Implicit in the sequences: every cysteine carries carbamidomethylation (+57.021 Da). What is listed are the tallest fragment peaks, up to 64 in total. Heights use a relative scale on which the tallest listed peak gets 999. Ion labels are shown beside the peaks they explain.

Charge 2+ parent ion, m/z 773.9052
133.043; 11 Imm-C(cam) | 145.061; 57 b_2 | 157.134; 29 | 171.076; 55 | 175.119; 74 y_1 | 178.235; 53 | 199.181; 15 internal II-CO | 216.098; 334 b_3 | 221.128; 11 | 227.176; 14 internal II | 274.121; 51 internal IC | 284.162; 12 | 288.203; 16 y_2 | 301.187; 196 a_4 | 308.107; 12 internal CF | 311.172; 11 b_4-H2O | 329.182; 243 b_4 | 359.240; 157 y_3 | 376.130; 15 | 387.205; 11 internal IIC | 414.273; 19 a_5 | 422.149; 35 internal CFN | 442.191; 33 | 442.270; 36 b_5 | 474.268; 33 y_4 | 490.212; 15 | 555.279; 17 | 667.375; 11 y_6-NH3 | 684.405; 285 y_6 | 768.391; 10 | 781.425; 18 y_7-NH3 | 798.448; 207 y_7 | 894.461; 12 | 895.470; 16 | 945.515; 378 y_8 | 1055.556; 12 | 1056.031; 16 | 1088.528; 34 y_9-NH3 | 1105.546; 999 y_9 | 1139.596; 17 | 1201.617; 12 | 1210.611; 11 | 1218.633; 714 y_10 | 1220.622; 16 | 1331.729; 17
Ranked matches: {"SGAIICFNPLDALR": "very high"}
Formula: C68H111N19O20S
Theoretical neutral mass: 1545.7973 Da
Precursor error: -1.0 ppm
Bonds covered: 11 of 13
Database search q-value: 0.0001
From protein: TIP41-like protein (LOC113508434, A0A7E5X4F0)
Residues: 84-97
Order not fixed by the main ion series: S1-G2, P9-L10

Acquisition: The study's record names Spodoptera frugiperda and Trichoplusia ni. Experimental condition: strain: High Five; material: cells; extract: tryptic peptides, high pH reversed-phase prefractionated; method: MaxQuant Andromeda peak list, HCD FTMS. Digestion protease: trypsin. Note that fragments of known charge are reported as if singly charged.